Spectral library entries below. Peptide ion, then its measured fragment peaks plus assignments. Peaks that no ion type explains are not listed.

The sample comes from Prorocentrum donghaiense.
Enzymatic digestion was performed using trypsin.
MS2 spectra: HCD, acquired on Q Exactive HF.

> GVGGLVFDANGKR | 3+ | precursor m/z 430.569
120.081;24% [Imm-F]
129.102;100% [a2]
143.118;10% [GL-CO internal]
157.096;20% [b2]
171.112;3% [GL internal]
175.119;15% [y1]
186.123;17% [a3]
214.118;9% [b3]
228.134;26% [GGL internal]
263.100;2% [FD internal]
327.204;3% [VGGL internal]
360.235;2% [y3]
474.273;3% [y4]
545.313;16% [y5]
660.339;16% [y6]
807.409;30% [y7]
906.474;8% [y8]
ID confidence: very high, 99%